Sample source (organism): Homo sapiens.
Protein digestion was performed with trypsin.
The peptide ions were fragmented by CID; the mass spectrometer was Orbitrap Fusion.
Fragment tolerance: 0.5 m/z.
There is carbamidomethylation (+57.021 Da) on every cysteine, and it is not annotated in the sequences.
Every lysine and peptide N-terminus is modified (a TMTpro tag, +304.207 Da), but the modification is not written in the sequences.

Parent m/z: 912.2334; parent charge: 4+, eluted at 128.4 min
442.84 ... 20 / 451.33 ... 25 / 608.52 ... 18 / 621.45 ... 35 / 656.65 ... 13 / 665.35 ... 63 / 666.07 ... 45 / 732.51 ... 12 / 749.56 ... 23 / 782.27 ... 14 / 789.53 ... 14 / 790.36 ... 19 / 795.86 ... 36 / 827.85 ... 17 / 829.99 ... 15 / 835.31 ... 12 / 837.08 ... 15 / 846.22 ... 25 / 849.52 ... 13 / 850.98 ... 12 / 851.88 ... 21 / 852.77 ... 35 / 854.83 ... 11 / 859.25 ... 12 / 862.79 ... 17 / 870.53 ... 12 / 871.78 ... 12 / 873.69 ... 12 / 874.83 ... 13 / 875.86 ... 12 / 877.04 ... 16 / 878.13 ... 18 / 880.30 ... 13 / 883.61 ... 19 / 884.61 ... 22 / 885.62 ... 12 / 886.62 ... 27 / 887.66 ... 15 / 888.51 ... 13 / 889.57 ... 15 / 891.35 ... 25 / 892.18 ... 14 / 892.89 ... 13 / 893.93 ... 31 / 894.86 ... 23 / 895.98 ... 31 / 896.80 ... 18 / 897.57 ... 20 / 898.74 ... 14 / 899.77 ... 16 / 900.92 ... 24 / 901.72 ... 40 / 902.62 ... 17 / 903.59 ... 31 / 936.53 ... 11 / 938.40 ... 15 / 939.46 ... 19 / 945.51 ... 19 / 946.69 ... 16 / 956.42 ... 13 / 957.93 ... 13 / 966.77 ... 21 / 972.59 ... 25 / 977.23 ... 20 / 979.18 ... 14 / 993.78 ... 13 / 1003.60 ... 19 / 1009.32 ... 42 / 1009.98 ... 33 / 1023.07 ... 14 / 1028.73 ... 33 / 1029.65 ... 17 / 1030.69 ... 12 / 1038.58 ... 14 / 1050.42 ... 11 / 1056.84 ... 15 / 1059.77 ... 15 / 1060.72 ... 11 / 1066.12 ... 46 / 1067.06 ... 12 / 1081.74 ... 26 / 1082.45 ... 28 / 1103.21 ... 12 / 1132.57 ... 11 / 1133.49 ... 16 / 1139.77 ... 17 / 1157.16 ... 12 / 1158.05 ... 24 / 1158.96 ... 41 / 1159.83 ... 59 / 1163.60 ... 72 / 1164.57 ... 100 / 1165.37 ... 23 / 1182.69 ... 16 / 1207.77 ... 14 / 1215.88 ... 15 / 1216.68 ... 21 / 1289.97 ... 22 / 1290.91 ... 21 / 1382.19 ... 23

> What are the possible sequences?
  FKPAYNPYTEPSMEVFSYHQGLK | confident, 99%

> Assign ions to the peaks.
442.84 -> b2++, 451.33 -> y1, 608.52 -> b5++, 621.45 -> y3, 665.35 -> b6++, 749.56 -> y4, 795.86 -> b8++, 846.22 -> b9++, 884.61 -> b2, 885.62 -> b2 isotope, 886.62 -> y5, 887.66 -> y5 isotope, 1009.32 -> b20+++, 1132.57 -> b14++, 1158.96 -> y17++

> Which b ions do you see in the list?
b2, b5, b6, b8, b9, b14 and b20.